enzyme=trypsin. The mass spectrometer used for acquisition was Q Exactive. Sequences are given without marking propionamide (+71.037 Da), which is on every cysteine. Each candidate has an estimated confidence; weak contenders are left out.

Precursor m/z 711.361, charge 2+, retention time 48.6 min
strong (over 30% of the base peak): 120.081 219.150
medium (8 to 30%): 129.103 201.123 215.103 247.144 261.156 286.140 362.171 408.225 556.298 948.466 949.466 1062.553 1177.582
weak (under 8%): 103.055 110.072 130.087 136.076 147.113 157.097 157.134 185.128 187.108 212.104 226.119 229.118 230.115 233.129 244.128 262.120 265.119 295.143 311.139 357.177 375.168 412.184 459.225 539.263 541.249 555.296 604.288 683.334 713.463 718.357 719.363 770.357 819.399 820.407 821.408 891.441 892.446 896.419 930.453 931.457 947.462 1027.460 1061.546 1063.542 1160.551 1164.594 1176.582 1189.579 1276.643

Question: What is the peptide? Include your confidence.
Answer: {"FVDLGATYFFNK": "99%"}

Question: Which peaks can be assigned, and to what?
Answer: 120.08 is immonium F, 219.15 is a(2), 362.17 is b(3), 247.14 is b(2), 129.10 is y(1)-H2O, 286.14 is int DLG, 261.16 is y(2), 408.23 is y(3), 201.12 is int DL-CO, 215.10 is int VD, 555.30 is y(4), 136.08 is immonium Y, 244.13 is y(2)-NH3, 229.12 is int DL, 147.11 is y(1), 947.46 is y(8), 718.36 is y(5), 819.40 is y(6), 357.18 is int DLGA, 230.12 is int GAT, 265.12 is int TY, 187.11 is int VD-CO, 262.12 is int FN, 311.14 is int YF, 130.09 is y(1)-NH3, 412.18 is int TYF, 295.14 is int FF, 212.10 is int GAT-H2O